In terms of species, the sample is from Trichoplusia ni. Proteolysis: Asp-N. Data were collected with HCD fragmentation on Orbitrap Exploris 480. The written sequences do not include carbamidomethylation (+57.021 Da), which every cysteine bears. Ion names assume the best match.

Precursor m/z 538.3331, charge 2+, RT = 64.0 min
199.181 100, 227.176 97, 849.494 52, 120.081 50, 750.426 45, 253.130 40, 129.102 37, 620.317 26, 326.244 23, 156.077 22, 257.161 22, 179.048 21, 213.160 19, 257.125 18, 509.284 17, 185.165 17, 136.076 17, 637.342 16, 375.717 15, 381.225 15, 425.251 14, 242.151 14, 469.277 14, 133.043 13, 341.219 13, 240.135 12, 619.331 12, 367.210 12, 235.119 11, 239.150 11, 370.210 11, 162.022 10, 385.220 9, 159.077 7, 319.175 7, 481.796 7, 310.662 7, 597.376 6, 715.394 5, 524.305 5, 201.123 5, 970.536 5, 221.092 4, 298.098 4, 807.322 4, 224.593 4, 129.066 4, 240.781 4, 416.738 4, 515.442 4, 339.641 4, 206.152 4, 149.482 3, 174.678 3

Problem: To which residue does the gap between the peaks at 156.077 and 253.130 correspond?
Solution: The observed gap, 97.053, agrees with the residue mass of proline (P), 97.053.

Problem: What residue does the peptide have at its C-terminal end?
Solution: It is histidine (H).

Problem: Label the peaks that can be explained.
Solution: y1 = 156.077 | y2 = 253.130 | y3 = 381.225 | y4 = 509.284 | y5 = 637.342 | y5 2+ = 319.175 | y6 = 750.426 | y6 2+ = 375.717 | y7 = 849.494 | y7 2+ = 425.251 | y8 2+ = 481.796 | b2 = 227.176 | b3 = 326.244 | y2-H2O = 235.119 | y5-NH3 = 620.317 | y5-NH3 2+ = 310.662 | y7-NH3 2+ = 416.738 | a2 = 199.181 | internal IV-CO = 185.165 | internal IV = 213.160 | internal LQ = 242.151 | internal QQ = 257.125 | internal QK = 257.161 | internal VLQ = 341.219 | internal LQQ = 370.210 | internal QQK = 385.220 | internal VLQQ = 469.277

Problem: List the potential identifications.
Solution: IIVLQQKPH 99%

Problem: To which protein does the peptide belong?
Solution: DnaJ homolog subfamily A member 2-like (LOC113501015, A0A7E5WAV9), residues 243 to 251.